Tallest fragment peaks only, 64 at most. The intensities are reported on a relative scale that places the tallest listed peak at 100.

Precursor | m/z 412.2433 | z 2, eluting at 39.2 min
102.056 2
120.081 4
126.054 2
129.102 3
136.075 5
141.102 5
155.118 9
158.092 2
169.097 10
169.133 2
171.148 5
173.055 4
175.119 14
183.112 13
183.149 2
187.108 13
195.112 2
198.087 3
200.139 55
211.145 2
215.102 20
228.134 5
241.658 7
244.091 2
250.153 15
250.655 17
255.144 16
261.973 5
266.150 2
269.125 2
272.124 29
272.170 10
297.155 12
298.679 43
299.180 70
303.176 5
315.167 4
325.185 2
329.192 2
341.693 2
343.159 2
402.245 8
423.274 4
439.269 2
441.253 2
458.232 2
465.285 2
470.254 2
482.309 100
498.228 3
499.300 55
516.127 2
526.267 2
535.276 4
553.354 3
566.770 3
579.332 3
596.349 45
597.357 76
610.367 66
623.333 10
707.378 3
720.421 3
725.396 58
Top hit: NLPPVAGR
Conf.: very strong
Molecular formula: C36H62N12O10 | Calculated mass: 822.4712 Da | Precursor mass error: +1.0 ppm | Intensity explained: 29% | Cleavages seen: 5 of 7 | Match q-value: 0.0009 | Protein's organism: Drosophila melanogaster | Precursor neutral mass: 822.472 Da | Residues whose order the peaks leave open: N1-L2, A6-G7
Annotation: 175.119 = y_1, 303.176 = y_3, 402.245 = y_4, 499.300 = y_5, 250.153 = y_5++, 596.349 = y_6, 298.679 = y_6++, 228.134 = b_2, 325.185 = b_3, 158.092 = y_1-NH3, 579.332 = y_6-NH3, 200.139 = a_2
Apparently also in the isolation window: VDGAPLPR [z=2] - 215.102 = b_2, 272.124 = b_3, 272.170 = y_2, 343.159 = b_4, 482.309 = y_4, 610.367 = y_6, 725.396 = y_7

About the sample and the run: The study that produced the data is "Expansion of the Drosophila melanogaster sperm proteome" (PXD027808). Species of origin: Drosophila melanogaster. Recorded for this sample: strain: w1118; material: sperm from seminal vesicles; time: 7 days old; medium: cornmeal medium. Protease used: trypsin. The measurements were made on Q Exactive.